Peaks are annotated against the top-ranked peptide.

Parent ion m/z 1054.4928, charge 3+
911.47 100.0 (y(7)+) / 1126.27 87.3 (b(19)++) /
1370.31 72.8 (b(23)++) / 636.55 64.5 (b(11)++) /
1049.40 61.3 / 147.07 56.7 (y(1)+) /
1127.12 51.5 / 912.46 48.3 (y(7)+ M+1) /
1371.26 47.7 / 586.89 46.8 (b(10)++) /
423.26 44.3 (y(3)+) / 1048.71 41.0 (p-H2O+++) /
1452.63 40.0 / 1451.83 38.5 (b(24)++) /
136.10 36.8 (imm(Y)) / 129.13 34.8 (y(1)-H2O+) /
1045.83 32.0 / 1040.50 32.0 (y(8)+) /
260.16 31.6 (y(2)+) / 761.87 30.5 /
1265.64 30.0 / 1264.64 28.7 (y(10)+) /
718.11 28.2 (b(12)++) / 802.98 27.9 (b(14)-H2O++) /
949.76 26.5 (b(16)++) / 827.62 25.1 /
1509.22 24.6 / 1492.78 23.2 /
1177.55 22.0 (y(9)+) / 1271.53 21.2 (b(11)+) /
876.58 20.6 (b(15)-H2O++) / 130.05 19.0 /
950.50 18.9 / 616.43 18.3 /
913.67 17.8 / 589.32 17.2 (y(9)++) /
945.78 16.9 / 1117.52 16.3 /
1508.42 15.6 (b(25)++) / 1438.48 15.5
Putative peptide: IQSHSRGEYNVYSTFQSHEPEFDYLK
Assignment confidence: 0.90
Other possibilities: none
Mods: none; Chemical formula: C142H201N37O46; Theoretical neutral mass: 3160.4526 Da; Matched intensity: 66%; Cleavages seen: 10 of 25; Organism: Homo sapiens; Measured neutral mass: 3160.457 Da; Order not shown by the fragments: I1-N10, S13-Q16, P20-D23

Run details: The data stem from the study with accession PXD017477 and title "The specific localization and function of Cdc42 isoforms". Origin (species): Homo sapiens. Conditions of this sample: strain: HEK; material: cell lysate; extract: GFP-Trap immunoprecipitation, on-bead trypsin/LysC digest; time: 2 days after transfection. Proteolysis was carried out with trypsin. Precursors were fragmented using HCD; instrument: Orbitrap Fusion. Fragment tolerance: 0.5 m/z.